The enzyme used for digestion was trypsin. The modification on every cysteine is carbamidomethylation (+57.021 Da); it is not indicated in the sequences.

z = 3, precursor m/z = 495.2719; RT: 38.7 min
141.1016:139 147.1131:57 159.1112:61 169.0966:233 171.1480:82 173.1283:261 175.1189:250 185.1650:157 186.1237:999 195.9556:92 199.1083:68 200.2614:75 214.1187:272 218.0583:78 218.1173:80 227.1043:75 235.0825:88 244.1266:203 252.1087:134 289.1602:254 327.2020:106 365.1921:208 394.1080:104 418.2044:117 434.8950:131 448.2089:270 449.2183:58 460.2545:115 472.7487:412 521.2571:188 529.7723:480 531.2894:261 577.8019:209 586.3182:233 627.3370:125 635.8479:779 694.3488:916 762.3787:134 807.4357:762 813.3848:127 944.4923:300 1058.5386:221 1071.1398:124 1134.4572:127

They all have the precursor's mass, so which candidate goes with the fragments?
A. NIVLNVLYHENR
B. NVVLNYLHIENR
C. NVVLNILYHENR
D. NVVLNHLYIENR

D
Counting the matched b and y ions gives 4 for A, 11 for B, 10 for C and 13 for D.

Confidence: 0.99
Peak annotations: 186.1237: a(2), 694.3488: y(5), 635.8479: y(10)^2, 807.4357: y(6), 529.7723: y(8)^2, 472.7487: y(7)^2, 944.4923: y(7), 214.1187: b(2), 531.2894: y(4), 289.1602: y(2), 175.1189: y(1), 586.3182: y(9)^2, 1058.5386: y(8), 577.8019: y(9)-17^2, 365.1921: internal-LNH, 521.2571: y(8)-17^2, 252.1087: internal-NH, 627.3370: y(10)-17^2, 418.2044: y(3), 327.2020: internal-VLN